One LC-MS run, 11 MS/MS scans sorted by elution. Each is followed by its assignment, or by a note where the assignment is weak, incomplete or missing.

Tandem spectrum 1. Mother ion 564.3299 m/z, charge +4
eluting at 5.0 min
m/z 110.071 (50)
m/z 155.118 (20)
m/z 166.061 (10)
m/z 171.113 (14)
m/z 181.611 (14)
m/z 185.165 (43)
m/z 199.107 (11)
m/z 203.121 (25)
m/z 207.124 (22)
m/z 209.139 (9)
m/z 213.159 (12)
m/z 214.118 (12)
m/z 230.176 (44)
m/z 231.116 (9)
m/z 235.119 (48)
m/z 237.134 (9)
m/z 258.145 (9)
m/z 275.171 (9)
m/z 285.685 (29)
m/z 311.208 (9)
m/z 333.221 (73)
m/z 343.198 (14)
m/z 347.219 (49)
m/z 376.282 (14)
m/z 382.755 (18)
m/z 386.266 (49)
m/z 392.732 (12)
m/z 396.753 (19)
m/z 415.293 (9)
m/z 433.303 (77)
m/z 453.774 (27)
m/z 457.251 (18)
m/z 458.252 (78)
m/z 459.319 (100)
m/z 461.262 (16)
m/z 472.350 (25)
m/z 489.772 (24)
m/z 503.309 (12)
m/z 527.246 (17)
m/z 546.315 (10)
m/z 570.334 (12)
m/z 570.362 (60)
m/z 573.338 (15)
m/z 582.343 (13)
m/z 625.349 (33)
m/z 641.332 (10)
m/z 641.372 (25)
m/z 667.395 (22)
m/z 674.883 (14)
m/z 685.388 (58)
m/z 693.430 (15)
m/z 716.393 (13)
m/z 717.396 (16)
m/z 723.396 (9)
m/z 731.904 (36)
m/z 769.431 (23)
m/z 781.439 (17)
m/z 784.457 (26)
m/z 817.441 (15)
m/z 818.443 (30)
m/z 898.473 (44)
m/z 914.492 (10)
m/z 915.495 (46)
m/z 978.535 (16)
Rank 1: TK[TMT6plex]PHVNVGTIGHVDHGK[TMT6plex] - 0.99
Peak identities: 110.07 -> imm H | 171.11 -> internal IG | 207.12 -> internal PH-CO | 209.14 -> internal HV-CO | 214.12 -> internal VN | 235.12 -> internal PH | 237.13 -> internal HV | 258.15 -> internal VGT | 285.69 -> y3^2 | 343.20 -> y4^2 | 347.22 -> b4^2 | 376.28 -> y1 | 392.73 -> y5^2 | 396.75 -> b5^2 | 415.29 -> y2-H2O | 433.30 -> y2 | 453.77 -> b6^2 | 459.32 -> b2 | 461.26 -> y6^2 | 489.77 -> y7^2 | 503.31 -> b7^2 | 546.32 -> y8^2 | 570.36 -> y3 | 573.34 -> b9-H2O^2 | 582.34 -> b9^2 | 625.35 -> y10^2 | 667.40 -> b11^2 | 674.88 -> y11^2 | 685.39 -> y4 | 693.43 -> b4 | 723.40 -> y12-NH3^2 | 731.90 -> y12^2 | 781.44 -> y13^2 | 784.46 -> y5 | 978.54 -> y7

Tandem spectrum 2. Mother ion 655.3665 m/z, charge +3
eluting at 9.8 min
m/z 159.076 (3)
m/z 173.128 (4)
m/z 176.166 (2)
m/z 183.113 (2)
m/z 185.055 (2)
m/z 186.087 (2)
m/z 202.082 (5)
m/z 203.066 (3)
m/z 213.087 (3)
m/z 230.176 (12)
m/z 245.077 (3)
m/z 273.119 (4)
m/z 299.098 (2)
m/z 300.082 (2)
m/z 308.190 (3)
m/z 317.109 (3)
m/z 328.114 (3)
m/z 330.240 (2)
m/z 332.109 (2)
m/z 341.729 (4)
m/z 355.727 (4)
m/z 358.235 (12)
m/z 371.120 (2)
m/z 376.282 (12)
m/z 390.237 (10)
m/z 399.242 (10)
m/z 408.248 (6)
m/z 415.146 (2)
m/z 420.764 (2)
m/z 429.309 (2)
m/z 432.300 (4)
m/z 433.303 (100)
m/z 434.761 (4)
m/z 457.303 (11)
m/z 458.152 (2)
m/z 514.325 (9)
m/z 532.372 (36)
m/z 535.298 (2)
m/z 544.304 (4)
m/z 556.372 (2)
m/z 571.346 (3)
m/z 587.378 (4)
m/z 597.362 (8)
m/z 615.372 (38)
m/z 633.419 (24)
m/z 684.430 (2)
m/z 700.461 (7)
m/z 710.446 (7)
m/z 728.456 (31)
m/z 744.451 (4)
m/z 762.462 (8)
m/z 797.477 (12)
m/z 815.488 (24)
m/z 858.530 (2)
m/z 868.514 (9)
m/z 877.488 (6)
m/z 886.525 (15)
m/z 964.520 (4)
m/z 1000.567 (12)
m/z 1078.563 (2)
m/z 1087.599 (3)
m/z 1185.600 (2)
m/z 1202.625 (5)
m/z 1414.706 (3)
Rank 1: [TMT6plex]-QVGTISANSDETVGK[TMT6plex] - 0.99
Peak identities: 159.08 -> internal GT | 185.06 -> internal SD-H2O | 186.09 -> internal AN | 202.08 -> internal NS | 203.07 -> internal SD | 245.08 -> internal DE | 273.12 -> internal SAN | 299.10 -> internal NSD-H2O | 317.11 -> internal NSD | 330.24 -> a1 | 332.11 -> internal SDE | 358.24 -> b1 | 376.28 -> y1 | 429.31 -> a2 | 433.30 -> y2 | 457.30 -> b2 | 514.33 -> b3 | 532.37 -> y3 | 587.38 -> a4 | 597.36 -> b4-H2O | 615.37 -> b4 | 633.42 -> y4 | 700.46 -> a5 | 710.45 -> b5-H2O | 728.46 -> b5 | 744.45 -> y5-H2O | 762.46 -> y5 | 797.48 -> b6-H2O | 815.49 -> b6 | 858.53 -> a7 | 868.51 -> b7-H2O | 877.49 -> y6 | 886.53 -> b7 | 964.52 -> y7 | 1000.57 -> b8 | 1078.56 -> y8 | 1087.60 -> b9 | 1185.60 -> b10-NH3 | 1202.63 -> b10 | 1414.71 -> b12-H2O

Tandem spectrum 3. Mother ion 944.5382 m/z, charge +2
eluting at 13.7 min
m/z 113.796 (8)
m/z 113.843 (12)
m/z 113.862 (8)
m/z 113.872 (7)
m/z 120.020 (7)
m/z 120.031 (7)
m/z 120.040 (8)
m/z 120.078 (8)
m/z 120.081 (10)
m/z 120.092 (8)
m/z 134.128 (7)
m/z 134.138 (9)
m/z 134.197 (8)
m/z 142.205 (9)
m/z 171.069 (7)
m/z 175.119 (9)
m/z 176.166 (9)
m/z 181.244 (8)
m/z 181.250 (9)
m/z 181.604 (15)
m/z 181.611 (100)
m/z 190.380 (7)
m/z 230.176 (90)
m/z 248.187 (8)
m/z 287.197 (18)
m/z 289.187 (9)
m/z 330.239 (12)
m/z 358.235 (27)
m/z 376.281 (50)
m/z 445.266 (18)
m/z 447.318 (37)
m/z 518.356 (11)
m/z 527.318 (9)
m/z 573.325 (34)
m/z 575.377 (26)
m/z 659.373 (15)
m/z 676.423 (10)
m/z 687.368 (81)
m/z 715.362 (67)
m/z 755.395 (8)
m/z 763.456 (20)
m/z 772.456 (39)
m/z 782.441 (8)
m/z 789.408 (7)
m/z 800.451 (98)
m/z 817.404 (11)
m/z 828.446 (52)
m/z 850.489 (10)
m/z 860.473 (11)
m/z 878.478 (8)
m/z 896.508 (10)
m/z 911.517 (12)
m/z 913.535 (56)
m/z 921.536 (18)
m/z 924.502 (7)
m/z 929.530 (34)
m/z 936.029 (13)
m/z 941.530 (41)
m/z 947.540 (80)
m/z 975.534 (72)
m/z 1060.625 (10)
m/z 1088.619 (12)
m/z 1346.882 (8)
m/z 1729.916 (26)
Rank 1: [TMT6plex]-GASQNIIPS[Formyl]STGAAK[TMT6plex] - 0.75
Peak identities: 287.20 -> b1 | 330.24 -> a2 | 358.24 -> b2 | 376.28 -> y1 | 445.27 -> b3 | 447.32 -> y2 | 518.36 -> y3 | 573.33 -> b4 | 575.38 -> y4 | 659.37 -> a5 | 676.42 -> y5 | 687.37 -> b5 | 763.46 -> y6 | 772.46 -> a6 | 782.44 -> b6-H2O | 800.45 -> b6 | 860.47 -> y7-H2O | 878.48 -> y7 | 896.51 -> b7-NH3 | 913.54 -> b7 | 936.03 -> p-NH3^2 | 975.53 -> y8 | 1088.62 -> y9

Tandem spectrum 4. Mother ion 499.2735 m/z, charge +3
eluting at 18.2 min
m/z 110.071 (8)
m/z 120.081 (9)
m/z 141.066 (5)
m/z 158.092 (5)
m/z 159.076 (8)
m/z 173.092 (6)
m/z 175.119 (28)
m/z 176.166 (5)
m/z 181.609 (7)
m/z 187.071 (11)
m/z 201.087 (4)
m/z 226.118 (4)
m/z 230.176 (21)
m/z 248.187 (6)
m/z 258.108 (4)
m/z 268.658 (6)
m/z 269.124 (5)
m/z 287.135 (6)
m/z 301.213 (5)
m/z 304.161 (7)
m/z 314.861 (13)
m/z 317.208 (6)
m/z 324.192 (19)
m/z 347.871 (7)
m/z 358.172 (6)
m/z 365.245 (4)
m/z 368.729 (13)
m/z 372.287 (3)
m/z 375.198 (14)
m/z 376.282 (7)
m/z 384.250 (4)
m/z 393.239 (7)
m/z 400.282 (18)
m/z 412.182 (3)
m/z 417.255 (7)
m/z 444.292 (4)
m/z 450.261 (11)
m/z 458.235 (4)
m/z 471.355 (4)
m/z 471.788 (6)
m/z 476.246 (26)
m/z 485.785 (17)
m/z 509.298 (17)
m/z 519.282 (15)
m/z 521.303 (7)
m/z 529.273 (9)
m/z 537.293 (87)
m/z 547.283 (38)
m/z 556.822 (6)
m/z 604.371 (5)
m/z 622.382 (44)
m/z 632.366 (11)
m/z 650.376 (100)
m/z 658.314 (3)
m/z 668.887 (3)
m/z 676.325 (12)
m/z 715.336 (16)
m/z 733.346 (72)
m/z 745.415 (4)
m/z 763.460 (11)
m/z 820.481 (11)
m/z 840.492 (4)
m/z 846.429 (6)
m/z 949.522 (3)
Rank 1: [TMT6plex]-YGSLIGEATAER - 0.99
Peak identities: 158.09 -> y1-NH3 | 159.08 -> internal GE-CO | 173.09 -> internal AT | 175.12 -> y1 | 187.07 -> internal GE | 201.09 -> internal EA | 258.11 -> internal GEA | 287.14 -> y2-NH3 | 304.16 -> y2 | 358.17 -> y3-NH3 | 375.20 -> y3 | 450.26 -> b2 | 458.24 -> y4-H2O | 476.25 -> y4 | 509.30 -> a3 | 519.28 -> b3-H2O | 529.27 -> y5-H2O | 537.29 -> b3 | 547.28 -> y5 | 632.37 -> b4-H2O | 650.38 -> b4 | 658.31 -> y6-H2O | 676.33 -> y6 | 715.34 -> y7-H2O | 733.35 -> y7 | 763.46 -> b5 | 820.48 -> b6 | 846.43 -> y8 | 949.52 -> b7

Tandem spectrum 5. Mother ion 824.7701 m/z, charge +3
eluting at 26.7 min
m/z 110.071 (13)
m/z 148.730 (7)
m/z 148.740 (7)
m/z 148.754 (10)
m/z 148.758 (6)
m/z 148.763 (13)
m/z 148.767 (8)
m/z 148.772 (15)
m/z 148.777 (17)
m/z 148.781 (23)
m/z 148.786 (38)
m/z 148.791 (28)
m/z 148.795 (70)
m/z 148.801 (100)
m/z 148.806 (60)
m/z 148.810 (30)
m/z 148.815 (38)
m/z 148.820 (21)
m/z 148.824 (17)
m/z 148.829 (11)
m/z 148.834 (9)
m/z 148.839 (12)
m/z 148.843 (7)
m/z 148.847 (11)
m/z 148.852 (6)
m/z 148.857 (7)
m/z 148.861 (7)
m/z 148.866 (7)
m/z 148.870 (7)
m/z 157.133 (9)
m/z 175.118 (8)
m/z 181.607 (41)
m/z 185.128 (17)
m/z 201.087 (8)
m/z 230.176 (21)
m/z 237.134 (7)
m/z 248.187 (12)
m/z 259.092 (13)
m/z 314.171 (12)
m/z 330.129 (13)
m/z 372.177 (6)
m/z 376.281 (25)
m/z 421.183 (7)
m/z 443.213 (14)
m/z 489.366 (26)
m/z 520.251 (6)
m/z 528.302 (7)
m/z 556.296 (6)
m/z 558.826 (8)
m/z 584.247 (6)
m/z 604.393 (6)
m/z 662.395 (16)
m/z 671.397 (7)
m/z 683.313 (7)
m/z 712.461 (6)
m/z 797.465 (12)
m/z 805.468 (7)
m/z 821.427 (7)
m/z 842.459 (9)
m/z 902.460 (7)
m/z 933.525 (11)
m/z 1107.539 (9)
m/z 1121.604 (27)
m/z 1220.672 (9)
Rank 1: LAEEIIYGPEHVSTGASNDIK[TMT6plex] - 0.99
Peak identities: 110.07 -> imm H | 157.13 -> a2 | 185.13 -> b2 | 314.17 -> b3 | 376.28 -> y1 | 443.21 -> b4 | 489.37 -> y2 | 528.30 -> a5 | 556.30 -> b5 | 604.39 -> y3 | 805.47 -> y5 | 902.46 -> y15^2 | 933.53 -> y7 | 1121.60 -> y9 | 1220.67 -> y10

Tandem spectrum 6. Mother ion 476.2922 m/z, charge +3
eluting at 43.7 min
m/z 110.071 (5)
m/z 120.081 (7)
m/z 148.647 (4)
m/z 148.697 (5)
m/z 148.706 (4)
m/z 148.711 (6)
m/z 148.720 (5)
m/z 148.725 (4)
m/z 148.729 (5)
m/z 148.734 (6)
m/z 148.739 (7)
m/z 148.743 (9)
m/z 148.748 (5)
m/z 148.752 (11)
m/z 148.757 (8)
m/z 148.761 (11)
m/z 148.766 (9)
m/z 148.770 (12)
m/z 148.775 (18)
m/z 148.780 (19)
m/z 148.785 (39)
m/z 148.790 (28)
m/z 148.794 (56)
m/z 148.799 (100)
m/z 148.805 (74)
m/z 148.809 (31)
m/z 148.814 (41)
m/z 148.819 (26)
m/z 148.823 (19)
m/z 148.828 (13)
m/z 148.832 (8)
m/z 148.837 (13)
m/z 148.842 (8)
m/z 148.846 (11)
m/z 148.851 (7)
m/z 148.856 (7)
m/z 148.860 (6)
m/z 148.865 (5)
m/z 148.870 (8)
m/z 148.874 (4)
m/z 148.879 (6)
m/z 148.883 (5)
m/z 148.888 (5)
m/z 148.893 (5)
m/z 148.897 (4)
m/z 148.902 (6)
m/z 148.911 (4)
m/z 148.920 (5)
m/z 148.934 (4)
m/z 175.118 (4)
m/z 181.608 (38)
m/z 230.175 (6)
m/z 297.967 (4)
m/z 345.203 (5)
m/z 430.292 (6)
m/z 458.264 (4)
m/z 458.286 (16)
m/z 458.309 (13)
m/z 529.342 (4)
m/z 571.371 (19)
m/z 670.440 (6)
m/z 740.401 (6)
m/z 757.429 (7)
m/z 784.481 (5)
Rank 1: [TMT6plex]-DILVNNAGLIR - 0.80
Peak identities: 175.12 -> y1 | 345.20 -> b1 | 430.29 -> a2 | 458.29 -> b2 | 458.31 -> y4 | 529.34 -> y5 | 571.37 -> b3 | 670.44 -> b4 | 740.40 -> y7-NH3 | 757.43 -> y7 | 784.48 -> b5

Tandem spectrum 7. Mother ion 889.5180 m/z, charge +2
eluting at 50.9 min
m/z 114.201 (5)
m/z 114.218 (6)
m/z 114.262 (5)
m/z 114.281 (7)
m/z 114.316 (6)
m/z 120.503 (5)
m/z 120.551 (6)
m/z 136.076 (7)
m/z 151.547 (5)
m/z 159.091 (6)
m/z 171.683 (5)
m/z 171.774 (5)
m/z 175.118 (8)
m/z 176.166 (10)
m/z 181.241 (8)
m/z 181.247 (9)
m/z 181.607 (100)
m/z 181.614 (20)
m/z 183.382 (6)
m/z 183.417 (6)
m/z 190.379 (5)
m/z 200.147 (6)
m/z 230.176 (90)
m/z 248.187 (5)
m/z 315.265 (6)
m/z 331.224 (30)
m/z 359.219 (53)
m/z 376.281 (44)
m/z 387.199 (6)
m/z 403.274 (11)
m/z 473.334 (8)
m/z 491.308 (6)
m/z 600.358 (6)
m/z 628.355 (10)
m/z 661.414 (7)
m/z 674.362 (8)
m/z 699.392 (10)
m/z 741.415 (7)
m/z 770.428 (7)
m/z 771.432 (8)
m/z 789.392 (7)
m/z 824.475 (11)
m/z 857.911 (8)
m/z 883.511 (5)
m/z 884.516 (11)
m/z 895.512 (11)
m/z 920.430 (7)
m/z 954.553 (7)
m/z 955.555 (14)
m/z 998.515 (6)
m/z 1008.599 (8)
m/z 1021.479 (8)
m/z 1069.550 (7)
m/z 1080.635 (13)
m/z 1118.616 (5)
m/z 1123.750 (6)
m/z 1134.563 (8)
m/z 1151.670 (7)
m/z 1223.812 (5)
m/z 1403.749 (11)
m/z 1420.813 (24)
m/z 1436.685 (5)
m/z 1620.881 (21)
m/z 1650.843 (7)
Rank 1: [TMT6plex]-EPTAAALAYGLDK[TMT6plex] - 0.99
Peak identities: 136.08 -> imm Y | 331.22 -> a1 | 359.22 -> b1 | 376.28 -> y1 | 491.31 -> y2 | 600.36 -> a4 | 628.36 -> b4 | 661.41 -> y4 | 699.39 -> b5 | 770.43 -> b6 | 824.48 -> y5 | 883.51 -> b7 | 895.51 -> y6 | 954.55 -> b8 | 1008.60 -> y7

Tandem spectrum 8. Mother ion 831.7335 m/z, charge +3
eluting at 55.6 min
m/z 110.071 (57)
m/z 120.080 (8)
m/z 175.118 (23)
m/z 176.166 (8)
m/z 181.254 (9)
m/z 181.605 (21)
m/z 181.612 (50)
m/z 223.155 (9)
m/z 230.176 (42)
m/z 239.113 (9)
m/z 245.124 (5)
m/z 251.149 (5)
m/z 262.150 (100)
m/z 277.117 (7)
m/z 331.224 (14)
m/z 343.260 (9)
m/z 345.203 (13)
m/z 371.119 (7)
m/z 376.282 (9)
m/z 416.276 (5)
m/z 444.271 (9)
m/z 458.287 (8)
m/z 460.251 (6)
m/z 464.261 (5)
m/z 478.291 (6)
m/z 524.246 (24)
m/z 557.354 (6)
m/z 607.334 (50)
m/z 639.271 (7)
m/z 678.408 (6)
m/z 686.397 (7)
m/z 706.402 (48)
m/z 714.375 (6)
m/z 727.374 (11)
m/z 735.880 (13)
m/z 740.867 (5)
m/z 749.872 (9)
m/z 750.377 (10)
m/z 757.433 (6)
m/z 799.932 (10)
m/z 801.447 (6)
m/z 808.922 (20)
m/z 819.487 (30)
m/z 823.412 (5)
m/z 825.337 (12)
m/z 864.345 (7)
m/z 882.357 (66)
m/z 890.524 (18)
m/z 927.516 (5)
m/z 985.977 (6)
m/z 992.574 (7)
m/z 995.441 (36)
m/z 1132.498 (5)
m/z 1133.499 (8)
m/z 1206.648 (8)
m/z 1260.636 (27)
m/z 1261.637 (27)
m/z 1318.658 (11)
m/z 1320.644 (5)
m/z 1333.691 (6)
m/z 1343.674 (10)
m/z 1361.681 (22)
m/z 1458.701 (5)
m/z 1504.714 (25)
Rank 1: [TMT6plex]-TFEVLATN[Ammonia-loss]GDTHLGGEDFDSR - 0.70
Peak identities: 110.07 -> imm H | 120.08 -> imm F | 175.12 -> y1 | 223.16 -> internal HL-CO | 239.11 -> internal TH | 245.12 -> y2-NH3 | 251.15 -> internal HL | 262.15 -> y2 | 277.12 -> internal FE | 331.22 -> b1 | 371.12 -> internal TN[Ammonia-loss]GD | 478.29 -> b2 | 524.25 -> y4 | 607.33 -> b3 | 639.27 -> y5 | 706.40 -> b4 | 740.87 -> b12-H2O^2 | 749.87 -> b12^2 | 750.38 -> b12^2+i | 819.49 -> b5 | 825.34 -> y7 | 864.35 -> y8-H2O | 882.36 -> y8 | 890.52 -> b6 | 995.44 -> y9 | 1132.50 -> y10 | 1260.64 -> b10 | 1261.64 -> b10+i | 1333.69 -> a11 | 1343.67 -> b11-H2O | 1361.68 -> b11

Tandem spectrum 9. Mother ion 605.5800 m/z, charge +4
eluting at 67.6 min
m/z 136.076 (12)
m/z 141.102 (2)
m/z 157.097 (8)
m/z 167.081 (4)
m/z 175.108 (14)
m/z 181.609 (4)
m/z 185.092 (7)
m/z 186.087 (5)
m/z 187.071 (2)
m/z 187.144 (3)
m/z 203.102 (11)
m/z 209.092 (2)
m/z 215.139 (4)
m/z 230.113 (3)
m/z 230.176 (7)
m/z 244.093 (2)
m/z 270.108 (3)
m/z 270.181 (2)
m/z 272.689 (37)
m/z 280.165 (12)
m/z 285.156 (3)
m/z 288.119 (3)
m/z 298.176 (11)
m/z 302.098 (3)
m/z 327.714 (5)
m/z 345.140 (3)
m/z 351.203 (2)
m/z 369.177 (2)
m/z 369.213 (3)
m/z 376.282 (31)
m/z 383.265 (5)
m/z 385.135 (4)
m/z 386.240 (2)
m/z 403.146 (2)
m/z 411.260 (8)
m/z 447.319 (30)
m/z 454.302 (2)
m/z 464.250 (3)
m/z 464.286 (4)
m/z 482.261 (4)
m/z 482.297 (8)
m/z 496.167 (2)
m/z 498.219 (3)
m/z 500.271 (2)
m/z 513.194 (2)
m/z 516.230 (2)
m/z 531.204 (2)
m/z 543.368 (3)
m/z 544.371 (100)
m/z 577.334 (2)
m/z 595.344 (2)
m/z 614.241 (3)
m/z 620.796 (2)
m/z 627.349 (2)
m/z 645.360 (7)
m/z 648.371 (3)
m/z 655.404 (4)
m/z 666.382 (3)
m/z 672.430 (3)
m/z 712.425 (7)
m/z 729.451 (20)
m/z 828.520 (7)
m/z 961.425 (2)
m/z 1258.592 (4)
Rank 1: TTPSIIAYTQDGETLVGQPAK[TMT6plex] - 0.90
Peak identities: 136.08 -> imm Y | 157.10 -> internal VG | 175.11 -> a2 | 185.09 -> b2-H2O | 186.09 -> internal GQ | 187.07 -> internal GE | 187.14 -> internal TL-CO | 203.10 -> b2 | 215.14 -> internal TL | 230.11 -> internal TQ | 244.09 -> internal QD | 270.18 -> internal LVG | 272.69 -> y3^2 | 369.18 -> b4-H2O | 376.28 -> y1 | 447.32 -> y2 | 482.26 -> b5-H2O | 500.27 -> b5 | 544.37 -> y3 | 595.34 -> b6-H2O | 655.40 -> y4-NH3 | 666.38 -> b7-H2O | 672.43 -> y4 | 712.43 -> y5-NH3 | 729.45 -> y5 | 828.52 -> y6

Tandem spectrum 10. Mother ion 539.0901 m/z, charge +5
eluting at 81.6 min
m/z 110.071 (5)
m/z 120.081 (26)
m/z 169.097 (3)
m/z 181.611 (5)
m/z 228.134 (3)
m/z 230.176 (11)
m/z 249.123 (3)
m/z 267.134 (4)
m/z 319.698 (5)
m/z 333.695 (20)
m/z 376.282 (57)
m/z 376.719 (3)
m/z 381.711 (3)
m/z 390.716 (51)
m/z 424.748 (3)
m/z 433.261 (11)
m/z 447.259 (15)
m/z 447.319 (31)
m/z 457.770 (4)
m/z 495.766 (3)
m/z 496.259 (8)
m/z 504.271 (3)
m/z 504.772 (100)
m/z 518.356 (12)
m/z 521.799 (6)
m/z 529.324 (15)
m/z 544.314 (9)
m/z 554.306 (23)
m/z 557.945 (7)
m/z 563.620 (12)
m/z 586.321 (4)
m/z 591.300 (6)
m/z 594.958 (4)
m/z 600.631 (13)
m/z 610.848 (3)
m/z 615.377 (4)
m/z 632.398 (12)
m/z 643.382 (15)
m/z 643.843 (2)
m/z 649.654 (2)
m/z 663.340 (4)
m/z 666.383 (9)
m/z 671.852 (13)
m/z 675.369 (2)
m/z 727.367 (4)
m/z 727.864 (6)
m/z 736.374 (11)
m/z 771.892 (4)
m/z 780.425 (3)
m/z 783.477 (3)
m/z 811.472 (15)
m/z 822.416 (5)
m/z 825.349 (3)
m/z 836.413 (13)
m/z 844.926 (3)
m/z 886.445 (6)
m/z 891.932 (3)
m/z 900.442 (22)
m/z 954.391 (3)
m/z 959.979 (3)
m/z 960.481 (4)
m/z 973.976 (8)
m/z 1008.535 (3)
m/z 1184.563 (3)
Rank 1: [TMT6plex]-LGEHNIDVLEGNEQFINAAK[TMT6plex] with a sodium ion in place of a proton (+21.982 Da); the site is not settled - 0.90
Peak identities: 110.07 -> imm H | 120.08 -> imm F | 228.13 -> internal NI | 333.70 -> b4^2 | 376.28 -> y1 | 381.71 -> b5-H2O^2 | 390.72 -> b5^2 | 447.26 -> b6^2 | 447.32 -> y2 | 495.77 -> b7-H2O^2 | 496.26 -> b7-NH3^2 | 504.77 -> b7^2 | 518.36 -> y3 | 529.32 -> b3 | 554.31 -> b8^2 | 586.32 -> y8^2 | 610.85 -> b9^2 | 615.38 -> y4-NH3 | 632.40 -> y4 | 663.34 -> y10-NH3^2 | 666.38 -> b4 | 671.85 -> y10^2 | 675.37 -> b10^2 | 727.37 -> y11-H2O^2 | 727.86 -> y11-NH3^2 | 736.37 -> y11^2 | 780.43 -> b5 | 836.41 -> b13^2 | 891.93 -> b14-NH3^2 | 900.44 -> b14^2 | 973.98 -> b15^2 | 1008.54 -> b7

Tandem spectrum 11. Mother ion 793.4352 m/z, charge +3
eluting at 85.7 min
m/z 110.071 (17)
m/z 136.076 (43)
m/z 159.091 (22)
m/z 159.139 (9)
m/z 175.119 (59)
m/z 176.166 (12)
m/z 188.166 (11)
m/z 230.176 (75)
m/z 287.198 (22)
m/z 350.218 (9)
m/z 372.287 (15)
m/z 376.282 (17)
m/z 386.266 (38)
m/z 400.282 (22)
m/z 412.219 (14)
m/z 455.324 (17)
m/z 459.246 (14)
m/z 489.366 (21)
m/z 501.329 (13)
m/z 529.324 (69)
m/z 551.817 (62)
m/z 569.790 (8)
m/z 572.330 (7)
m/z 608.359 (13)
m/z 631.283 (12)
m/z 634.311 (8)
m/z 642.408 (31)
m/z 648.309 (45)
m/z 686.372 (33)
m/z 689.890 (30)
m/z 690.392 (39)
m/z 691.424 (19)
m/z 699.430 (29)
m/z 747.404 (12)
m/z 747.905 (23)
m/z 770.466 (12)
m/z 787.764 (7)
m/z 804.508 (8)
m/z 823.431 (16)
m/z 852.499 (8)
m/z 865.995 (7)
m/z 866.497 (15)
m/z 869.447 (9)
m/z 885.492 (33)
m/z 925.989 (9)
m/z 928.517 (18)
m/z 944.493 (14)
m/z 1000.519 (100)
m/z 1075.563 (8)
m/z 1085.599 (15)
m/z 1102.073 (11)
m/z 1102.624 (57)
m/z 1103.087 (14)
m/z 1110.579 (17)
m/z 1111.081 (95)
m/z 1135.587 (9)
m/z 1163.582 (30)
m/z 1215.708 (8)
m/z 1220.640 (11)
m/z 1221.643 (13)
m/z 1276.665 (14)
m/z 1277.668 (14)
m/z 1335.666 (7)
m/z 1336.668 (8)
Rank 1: [TMT6plex]-GLELGADDYLPK[TMT6plex]PFNDR - 0.99
Peak identities: 136.08 -> imm Y | 175.12 -> y1 | 372.29 -> a2 | 400.28 -> b2 | 501.33 -> a3 | 529.32 -> b3 | 551.82 -> y7^2 | 608.36 -> y8^2 | 631.28 -> y5-NH3 | 642.41 -> b4 | 648.31 -> y5 | 689.89 -> y9^2 | 690.39 -> y9^2+i | 699.43 -> b5 | 747.40 -> y10^2 | 770.47 -> b6 | 787.76 -> p-NH3^3 | 866.00 -> b12^2 | 866.50 -> b12^2+i | 885.49 -> b7 | 928.52 -> internal PK[TMT6plex]PFND | 1000.52 -> b8 | 1085.60 -> y7-NH3 | 1102.62 -> y7 | 1135.59 -> a9 | 1163.58 -> b9 | 1215.71 -> y8 | 1276.67 -> b10 | 1277.67 -> b10+i

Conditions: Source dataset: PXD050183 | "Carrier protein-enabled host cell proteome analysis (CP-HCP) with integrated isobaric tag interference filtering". Sample origin: Escherichia coli. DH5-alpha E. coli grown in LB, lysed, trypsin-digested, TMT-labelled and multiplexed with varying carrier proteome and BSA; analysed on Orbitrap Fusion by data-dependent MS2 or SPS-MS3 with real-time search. Experimental condition: strain: DH5-alpha; material: cell lysate digest; medium: LB broth. Digestion: trypsin. Instrument used: Orbitrap Fusion. Fragmentation used: HCD.